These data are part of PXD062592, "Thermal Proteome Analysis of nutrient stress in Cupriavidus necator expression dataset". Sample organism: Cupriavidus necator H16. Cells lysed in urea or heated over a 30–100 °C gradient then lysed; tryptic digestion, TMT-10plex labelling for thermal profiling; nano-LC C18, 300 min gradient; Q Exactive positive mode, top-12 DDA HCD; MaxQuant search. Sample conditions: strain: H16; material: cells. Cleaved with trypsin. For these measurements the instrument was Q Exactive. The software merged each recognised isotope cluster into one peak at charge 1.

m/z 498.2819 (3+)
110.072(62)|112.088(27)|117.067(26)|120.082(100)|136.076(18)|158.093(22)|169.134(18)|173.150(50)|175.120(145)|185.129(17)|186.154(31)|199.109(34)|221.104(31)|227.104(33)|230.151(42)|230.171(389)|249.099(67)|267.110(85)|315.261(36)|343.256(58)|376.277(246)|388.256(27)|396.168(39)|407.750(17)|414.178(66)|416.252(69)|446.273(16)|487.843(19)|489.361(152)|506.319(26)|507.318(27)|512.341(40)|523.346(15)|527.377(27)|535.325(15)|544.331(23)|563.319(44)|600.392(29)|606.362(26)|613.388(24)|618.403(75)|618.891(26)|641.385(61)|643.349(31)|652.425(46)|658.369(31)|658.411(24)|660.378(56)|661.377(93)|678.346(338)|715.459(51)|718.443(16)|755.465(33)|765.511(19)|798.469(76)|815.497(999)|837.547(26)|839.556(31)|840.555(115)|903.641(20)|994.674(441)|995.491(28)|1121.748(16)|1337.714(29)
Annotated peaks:
112.09  imm R-NH3
120.08  imm F
158.09  y1-NH3
175.12  y1
230.17  cleaved tag
388.26  a1
416.25  b1
512.34  internal-PGK[TMT6plex]
535.33  a2
544.33  internal-GK[TMT6plex]E
563.32  b2
641.39  internal-PGK[TMT6plex]E
678.35  b3
718.44  y4
798.47  y5-NH3
815.50  y5
Assignment: [TMT6plex]-WFDPGK[TMT6plex]ER [confident]
Molecular formula: C64[13C]8H107N15[15N]2O17 | Theoretical neutral mass: 1491.8240 Da | Precursor error: -0.1 ppm | Bonds covered: 5 of 7 | Species: Cupriavidus necator | Precursor neutral mass: 1491.824 Da